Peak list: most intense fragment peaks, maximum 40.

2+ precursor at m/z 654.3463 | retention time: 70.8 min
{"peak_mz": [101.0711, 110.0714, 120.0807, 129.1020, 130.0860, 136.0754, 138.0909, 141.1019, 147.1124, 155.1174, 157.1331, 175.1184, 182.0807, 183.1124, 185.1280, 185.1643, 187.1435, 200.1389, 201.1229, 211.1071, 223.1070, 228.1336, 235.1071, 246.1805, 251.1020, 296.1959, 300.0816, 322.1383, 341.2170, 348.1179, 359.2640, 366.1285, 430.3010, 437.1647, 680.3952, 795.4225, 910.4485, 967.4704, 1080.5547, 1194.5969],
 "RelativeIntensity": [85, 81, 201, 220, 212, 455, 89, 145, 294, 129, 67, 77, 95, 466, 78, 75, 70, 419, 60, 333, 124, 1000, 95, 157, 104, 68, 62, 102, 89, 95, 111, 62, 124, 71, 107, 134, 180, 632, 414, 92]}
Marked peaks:
228.1336	b(2)
967.4704	y(9)
136.0754	Y immonium
200.1389	a(2)
1080.5547	y(10)
211.1071	b(2)-NH3
147.1124	y(1)
129.1020	y(1)-H2O
130.0860	y(1)-NH3
910.4485	y(8)
246.1805	y(2)
795.4225	y(7)
430.3010	y(4)
223.1070	int. SY-CO
359.2640	y(3)
680.3952	y(6)
251.1020	int. SY
322.1383	int. SYA
348.1179	int. DSY-H2O
235.1071	int. YA
1194.5969	y(11)
341.2170	b(3)
185.1280	int. AL
437.1647	int. DSYA
157.1331	int. AL-CO
366.1285	int. DSY
Top hit: INLGDDSYALVK, near certain, 99%
Modified residues: none
Calculated mass: 1306.6769 Da
Error: +0.9 ppm
Backbone bonds with an ion: 10 of 11
Neutral mass: 1306.678 Da
Order not fixed by the main ion series: S7-Y8

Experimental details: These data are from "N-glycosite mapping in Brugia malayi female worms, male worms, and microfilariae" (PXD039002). organism=Brugia malayi. The study maps N-linked glycosylation sites across the proteome of the filarial parasite Brugia malayi at three host stages: adult female worms, adult male worms and microfilariae. Tryptic peptides were deglycosylated with PNGase F in 18O water, either without enrichment (total) or after Fbs1-GYR enrichment of N-glycopeptides. Each stage sample was a pooled lysate analysed in technical triplicate. Experimental condition: material: microfilariae; time: microfilariae; treatment: PNGase F deglycosylation in 18O water; extract: total tryptic peptides (no enrichment). Protease: trypsin. MS instrument: Q Exactive | fragmentation: HCD.